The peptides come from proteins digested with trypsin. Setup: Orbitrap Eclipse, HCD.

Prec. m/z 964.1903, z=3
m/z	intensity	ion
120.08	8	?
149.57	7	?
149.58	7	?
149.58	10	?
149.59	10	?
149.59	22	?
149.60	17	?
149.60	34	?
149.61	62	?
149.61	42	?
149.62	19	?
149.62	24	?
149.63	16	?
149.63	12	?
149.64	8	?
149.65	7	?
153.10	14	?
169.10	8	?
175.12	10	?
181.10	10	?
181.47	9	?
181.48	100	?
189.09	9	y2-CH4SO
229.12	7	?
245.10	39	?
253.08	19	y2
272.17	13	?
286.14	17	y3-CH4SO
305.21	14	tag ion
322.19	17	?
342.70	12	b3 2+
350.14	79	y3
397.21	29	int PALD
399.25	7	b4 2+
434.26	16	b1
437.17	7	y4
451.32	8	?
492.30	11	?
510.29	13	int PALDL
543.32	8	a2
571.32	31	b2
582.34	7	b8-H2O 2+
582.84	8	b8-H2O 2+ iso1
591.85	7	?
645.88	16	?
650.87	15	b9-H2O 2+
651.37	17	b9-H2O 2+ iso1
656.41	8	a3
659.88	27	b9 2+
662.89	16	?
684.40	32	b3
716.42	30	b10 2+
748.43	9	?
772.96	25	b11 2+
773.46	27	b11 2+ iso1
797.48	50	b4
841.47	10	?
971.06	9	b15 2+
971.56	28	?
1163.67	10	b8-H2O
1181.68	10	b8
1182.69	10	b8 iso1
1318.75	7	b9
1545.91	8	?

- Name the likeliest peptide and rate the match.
  1) (tmtpro)-EHILPSLSHLLPALDLLEASSPM(ox)S 99%